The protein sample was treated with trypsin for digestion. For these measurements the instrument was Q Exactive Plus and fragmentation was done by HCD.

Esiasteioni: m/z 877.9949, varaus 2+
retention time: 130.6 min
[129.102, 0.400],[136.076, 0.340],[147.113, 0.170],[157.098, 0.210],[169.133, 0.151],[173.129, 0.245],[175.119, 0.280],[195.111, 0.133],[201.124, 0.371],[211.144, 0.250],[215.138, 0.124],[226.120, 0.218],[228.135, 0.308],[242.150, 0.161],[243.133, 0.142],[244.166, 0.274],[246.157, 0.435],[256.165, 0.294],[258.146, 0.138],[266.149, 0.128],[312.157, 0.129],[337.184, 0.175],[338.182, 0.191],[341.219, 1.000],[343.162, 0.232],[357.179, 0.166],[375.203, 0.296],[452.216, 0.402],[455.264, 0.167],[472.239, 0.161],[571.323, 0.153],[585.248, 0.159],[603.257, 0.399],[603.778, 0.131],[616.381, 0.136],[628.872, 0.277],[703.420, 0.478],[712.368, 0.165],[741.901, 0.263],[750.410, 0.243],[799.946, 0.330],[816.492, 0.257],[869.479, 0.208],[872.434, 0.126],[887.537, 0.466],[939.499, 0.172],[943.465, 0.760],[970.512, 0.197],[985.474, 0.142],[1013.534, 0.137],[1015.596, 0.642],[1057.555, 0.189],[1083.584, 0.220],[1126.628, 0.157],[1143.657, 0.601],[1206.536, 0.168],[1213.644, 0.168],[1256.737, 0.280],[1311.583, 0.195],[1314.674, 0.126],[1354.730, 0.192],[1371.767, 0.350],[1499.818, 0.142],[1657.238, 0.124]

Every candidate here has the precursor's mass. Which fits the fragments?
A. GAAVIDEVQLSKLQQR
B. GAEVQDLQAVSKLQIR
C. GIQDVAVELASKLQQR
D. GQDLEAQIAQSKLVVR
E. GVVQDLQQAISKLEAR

Option E. How many b and y ions does each candidate match? 2 for A, 2 for B, 2 for C, 1 for D and 18 for E.

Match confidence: 99%
Fragment ions: 129.102 is a2; 157.098 is b2; 173.129 is int. IS-CO; 175.119 is y1; 201.124 is int. IS; 215.138 is int. LE-CO; 228.135 is int. VQ; 242.150 is int. LQ; 243.133 is int. LE; 246.157 is y2; 256.165 is b3; 343.162 is int. VQD; 357.179 is int. QDL; 375.203 is y3; 616.381 is y5; 628.872 is y11^2+; 703.420 is y6; 741.901 is y13-NH3^2+; 750.410 is y13^2+; 799.946 is y14^2+; 816.492 is y7; 869.479 is precursor-NH3^2+; 887.537 is y8; 939.499 is b9; 1015.596 is y9; 1126.628 is y10-NH3; 1143.657 is y10; 1256.737 is y11; 1354.730 is y12-NH3; 1371.767 is y12; 1499.818 is y13